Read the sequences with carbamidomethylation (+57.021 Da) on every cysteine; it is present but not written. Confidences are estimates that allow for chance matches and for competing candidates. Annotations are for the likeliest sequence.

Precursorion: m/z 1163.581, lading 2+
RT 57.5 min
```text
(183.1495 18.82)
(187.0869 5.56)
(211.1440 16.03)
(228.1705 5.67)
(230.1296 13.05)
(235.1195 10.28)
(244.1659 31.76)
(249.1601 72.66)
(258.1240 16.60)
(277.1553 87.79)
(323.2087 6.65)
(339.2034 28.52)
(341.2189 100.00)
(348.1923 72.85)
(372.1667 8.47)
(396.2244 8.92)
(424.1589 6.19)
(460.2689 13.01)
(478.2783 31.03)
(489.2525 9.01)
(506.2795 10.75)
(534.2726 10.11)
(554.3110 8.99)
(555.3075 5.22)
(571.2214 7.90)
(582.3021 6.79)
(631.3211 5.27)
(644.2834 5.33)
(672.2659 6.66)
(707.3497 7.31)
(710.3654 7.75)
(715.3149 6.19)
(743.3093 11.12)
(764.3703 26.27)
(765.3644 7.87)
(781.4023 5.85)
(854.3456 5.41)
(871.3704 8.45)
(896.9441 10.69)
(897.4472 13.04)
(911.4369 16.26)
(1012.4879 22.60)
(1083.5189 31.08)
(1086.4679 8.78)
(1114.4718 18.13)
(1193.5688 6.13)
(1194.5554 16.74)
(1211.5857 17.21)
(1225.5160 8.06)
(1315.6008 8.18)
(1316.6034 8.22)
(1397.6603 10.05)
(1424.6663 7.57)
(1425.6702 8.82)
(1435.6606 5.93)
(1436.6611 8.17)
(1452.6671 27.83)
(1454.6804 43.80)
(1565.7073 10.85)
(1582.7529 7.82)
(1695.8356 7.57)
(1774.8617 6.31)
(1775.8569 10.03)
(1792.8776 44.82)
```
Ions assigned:
  244.1659 y2
  341.2189 y3
  478.2783 y4
  707.3497 y7
  764.3703 y8
  911.4369 y9
  1012.4879 y10
  1083.5189 y11
  1211.5857 y12
  1397.6603 y13
  1454.6804 y14
  1582.7529 y15
  1695.8356 y16
  1792.8776 y17
  896.9441 y17++
  277.1553 b2
  348.1923 b3
  534.2726 b4
  631.3211 b5
  323.2087 y3-H2O
  460.2689 y4-H2O
  1193.5688 y12-H2O
  1194.5554 y12-NH3
  1436.6611 y14-H2O
  1565.7073 y15-NH3
  1774.8617 y17-H2O
  1775.8569 y17-NH3
  249.1601 a2
  506.2795 a4
  183.1495 internal PL-CO
  211.1440 internal PL
  230.1296 internal AW-CO
  235.1195 internal HP
  258.1240 internal AW
  339.2034 internal PLQ
  372.1667 internal QGW
  396.2244 internal PLQG
  582.3021 internal PLQGW
  710.3654 internal PLQGWQ
  897.4472 y17++ 13C
Best match: YIAWPLQGWQATFGGGDHPPK
Conf.: high, 99%
Mods: none
Elemental formula: C111H152N28O28
Backbone bonds with an ion: 16 of 20
Observed mass: 2325.147 Da

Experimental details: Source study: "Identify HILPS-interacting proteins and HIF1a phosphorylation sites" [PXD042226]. The sample material stems from Homo sapiens. The sample: material: in vitro kinase reaction (recombinant GST-HIF1a); treatment: kinase: PLK1 K82R (kinase-dead control). Proteins were proteolysed with trypsin. Fragment spectra were generated by HCD and measured on Q Exactive.